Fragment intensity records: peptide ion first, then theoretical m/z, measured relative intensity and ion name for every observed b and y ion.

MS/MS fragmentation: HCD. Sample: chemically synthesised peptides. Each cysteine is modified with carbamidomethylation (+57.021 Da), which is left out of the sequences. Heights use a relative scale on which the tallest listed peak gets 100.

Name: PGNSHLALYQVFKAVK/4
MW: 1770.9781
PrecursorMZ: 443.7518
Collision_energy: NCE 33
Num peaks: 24
147.113 87 y1
155.081 15 b2
246.181 25 y2
247.111 47 b5++
303.653 44 b6++
317.218 47 y3
339.172 100 b7++
395.714 77 b8++
445.313 45 y4
477.246 32 b9++
491.790 26 y8++
493.215 86 b5
541.275 30 b10++
548.332 20 y9++
558.982 14 y15+++
583.850 27 y10++
592.382 87 y5
606.299 18 b6
677.337 35 b7
691.450 59 y6
790.421 76 b8
819.509 33 y7
953.484 27 b9
982.572 25 y8

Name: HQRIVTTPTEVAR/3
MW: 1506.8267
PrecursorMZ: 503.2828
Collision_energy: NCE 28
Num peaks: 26
175.119 7 y1
211.617 5 b3++
246.156 2 y2
266.125 4 b2
268.159 7 b4++
317.693 26 b5++
336.687 62 y6++
345.224 9 y3
368.217 28 b6++
387.211 8 y7++
418.741 52 b7++
467.267 1 b8++
474.267 16 y4
517.791 4 b9++
535.310 3 b4
575.315 28 y5
582.312 8 b10++
621.862 12 y11++
631.846 4 b11++
634.378 8 b5
672.367 100 y6
685.891 51 y12++
735.426 7 b6
773.415 13 y7
836.474 20 b7
874.463 15 y8

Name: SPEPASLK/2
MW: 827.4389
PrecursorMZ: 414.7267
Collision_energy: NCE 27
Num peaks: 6
147.113 40 y1
185.092 35 b2
314.135 13 b3
371.211 100 y7++
515.319 87 y5
644.361 37 y6

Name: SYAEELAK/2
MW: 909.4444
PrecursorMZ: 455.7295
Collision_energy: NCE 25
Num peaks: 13
147.113 2 y1
218.150 3 y2
251.103 25 b2
322.140 4 b3
330.682 1 y6++
331.234 2 y3
412.213 7 y7++
451.182 1 b4
460.277 3 y4
580.225 1 b5
589.319 13 y5
660.356 100 y6
823.420 4 y7

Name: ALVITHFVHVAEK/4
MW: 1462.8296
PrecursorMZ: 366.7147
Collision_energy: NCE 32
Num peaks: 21
147.113 52 y1
185.128 39 b2
276.155 31 y2
277.157 6 y7+++
292.164 11 y5++
322.843 8 y8+++
341.698 4 y6++
347.193 71 y3
356.526 8 y9+++
394.221 5 y10+++
415.232 6 y7++
446.261 48 y4
483.761 98 y8++
534.285 54 y9++
583.320 48 y5
590.827 17 y10++
640.362 4 y11++
682.388 48 y6
829.457 100 y7
966.516 13 y8
1067.563 4 y9

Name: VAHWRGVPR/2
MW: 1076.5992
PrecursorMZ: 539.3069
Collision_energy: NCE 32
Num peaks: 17
171.113 16 b2
175.119 93 y1
272.172 72 y2
308.172 100 b3
371.240 8 y3
385.725 19 y6++
403.725 12 b7++
428.262 72 y4
454.254 66 y7++
489.773 39 y8++
494.251 14 b4
584.363 11 y5
650.352 25 b5
707.374 25 b6
770.442 20 y6
806.442 92 b7
903.495 33 b8

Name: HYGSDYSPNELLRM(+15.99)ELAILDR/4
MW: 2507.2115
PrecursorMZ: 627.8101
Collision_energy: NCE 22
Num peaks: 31
175.119 3 y1
258.661 3 y4++
290.146 3 y2
294.179 2 y5++
362.140 3 b6++
403.230 13 y3
405.656 14 b7++
488.760 1 y8++
511.204 1 b9++
516.314 12 y4
560.210 9 b5
560.588 1 b14+++
566.811 6 y9++
566.978 100 y14+++
575.725 4 b10++
587.351 19 y5
595.989 11 y15+++
603.602 7 b15+++
632.267 3 b11++
641.297 3 b16+++
664.976 3 b17+++
679.895 8 y11++
723.273 20 b6
744.416 6 y12++
801.438 10 y13++
810.305 32 b7
849.964 44 y14++
893.480 4 y15++
904.899 9 b15++
961.441 4 b16++
996.960 6 b17++

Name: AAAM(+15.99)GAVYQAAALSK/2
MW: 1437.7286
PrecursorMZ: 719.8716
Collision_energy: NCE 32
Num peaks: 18
143.081 35 b2
147.113 30 y1
214.119 74 b3
234.145 51 y2
347.229 23 y3
361.154 22 b4
418.175 16 b5
418.266 32 y4
489.213 19 b6
489.303 26 y5
560.340 26 y6
588.281 14 b7
688.399 41 y7
851.462 100 y8
879.403 7 b9
950.531 66 y9
1021.568 21 y10
1078.589 81 y11

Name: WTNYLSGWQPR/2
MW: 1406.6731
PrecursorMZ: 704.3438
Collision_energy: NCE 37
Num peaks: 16
175.119 11 y1
272.172 40 y2
288.134 14 b2
400.230 12 y3
402.177 10 b3
565.241 3 b4
586.310 9 y4
643.331 35 y5
678.325 1 b5
730.363 100 y6
822.378 1 b7
843.447 56 y7
1006.510 27 y8
1120.553 39 y9
1221.601 19 y10
1233.569 2 b10

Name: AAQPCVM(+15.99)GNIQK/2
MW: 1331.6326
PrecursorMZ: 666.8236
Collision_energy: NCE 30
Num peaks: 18
143.081 21 b2
147.113 7 y1
271.140 18 b3
275.171 5 y2
368.193 1 b4
388.255 2 y3
483.231 3 y8++
502.298 1 y4
531.757 86 y9++
559.320 13 y5
595.786 2 y10++
627.292 2 b6
631.305 1 y11++
706.355 14 y6
774.327 1 b7
805.424 9 y7
965.454 8 y8
1062.507 100 y9

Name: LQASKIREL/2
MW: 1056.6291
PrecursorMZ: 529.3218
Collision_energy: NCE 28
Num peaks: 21
132.102 1 y1
242.150 47 b2
261.145 1 y2
313.187 12 b3
329.716 1 y5++
373.232 1 y6++
399.253 2 b7++
400.219 2 b4
408.751 19 y7++
417.246 7 y3
463.775 22 b8++
472.780 47 y8++
528.314 2 b5
530.330 14 y4
641.398 2 b6
658.425 9 y5
745.457 30 y6
797.499 1 b7
816.494 100 y7
926.542 1 b8
944.552 5 y8

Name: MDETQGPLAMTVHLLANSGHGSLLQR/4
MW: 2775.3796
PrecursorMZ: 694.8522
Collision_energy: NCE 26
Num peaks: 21
175.119 3 y1
247.075 15 b2
376.117 11 b3
477.165 8 b4
501.611 3 y14+++
605.224 3 b5
635.676 9 y18+++
673.370 4 y19+++
705.721 37 y20+++
724.728 100 y21+++
751.913 5 y14++
767.415 13 y22+++
801.097 14 y23+++
801.447 22 y15++
844.111 3 y24+++
851.971 8 y16++
882.454 11 y25+++
917.491 13 y17++
953.010 10 y18++
1058.078 8 y20++
1086.589 12 y21++

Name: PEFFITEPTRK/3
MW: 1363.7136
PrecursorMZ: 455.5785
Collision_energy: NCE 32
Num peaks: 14
147.113 22 y1
227.103 29 b2
251.161 27 y4++
303.214 4 y2
374.171 36 b3
404.262 10 y3
501.314 100 y4
521.239 45 b4
569.816 4 y9++
630.357 18 y5
634.324 18 b5
634.338 18 y10++
731.405 34 y6
844.489 8 y7

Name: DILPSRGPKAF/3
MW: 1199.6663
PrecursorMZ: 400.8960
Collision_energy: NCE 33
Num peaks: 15
166.086 42 y1
183.113 11 y3++
229.118 31 b2
237.123 23 y2
338.200 1 y6++
342.202 2 b3
365.218 2 y3
381.716 3 y7++
430.243 100 y8++
462.271 1 y4
486.785 20 y9++
519.293 2 y5
675.394 1 y6
762.426 11 y7
859.478 14 y8